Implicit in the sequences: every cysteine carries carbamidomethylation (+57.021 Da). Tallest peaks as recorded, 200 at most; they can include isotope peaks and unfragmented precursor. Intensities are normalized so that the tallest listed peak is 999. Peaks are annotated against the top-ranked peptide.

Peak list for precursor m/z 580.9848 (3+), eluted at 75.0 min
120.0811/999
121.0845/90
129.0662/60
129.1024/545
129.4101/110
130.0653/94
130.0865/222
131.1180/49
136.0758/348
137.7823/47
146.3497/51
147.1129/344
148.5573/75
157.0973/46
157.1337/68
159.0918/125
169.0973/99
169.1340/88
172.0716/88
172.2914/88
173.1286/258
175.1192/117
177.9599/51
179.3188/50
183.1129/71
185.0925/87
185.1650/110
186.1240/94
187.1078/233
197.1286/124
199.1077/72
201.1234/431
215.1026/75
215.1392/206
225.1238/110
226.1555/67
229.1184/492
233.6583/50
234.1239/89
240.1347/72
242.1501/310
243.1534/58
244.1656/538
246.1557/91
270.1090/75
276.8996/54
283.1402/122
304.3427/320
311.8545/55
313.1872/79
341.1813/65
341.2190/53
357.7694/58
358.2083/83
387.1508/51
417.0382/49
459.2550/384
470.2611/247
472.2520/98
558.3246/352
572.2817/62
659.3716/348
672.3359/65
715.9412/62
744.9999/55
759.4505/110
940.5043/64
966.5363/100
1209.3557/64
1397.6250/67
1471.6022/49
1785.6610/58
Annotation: 129.1024 y1-H2O; 130.0865 y1-NH3; 147.1129 y1; 201.1234 a2; 226.1555 y2-H2O; 229.1184 b2; 244.1656 y2; 341.1813 y3-NH3; 341.2190 int QIV; 358.2083 y3; 387.1508 int VGDD; 459.2550 y4; 470.2611 b4; 558.3246 y5; 659.3716 y6
Suggested sequence: VEIQIVGDDLTVTNPK
Confidence: 99%
PTMs: none
Elemental formula: C76H129N19O27
Mass error: +1.2 ppm
Bonds covered: 8 of 15
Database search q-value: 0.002
Order not shown by the fragments: V1-E2, I3-Q4, I5-L10

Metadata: Digestion was done with trypsin. Spectra from Q Exactive.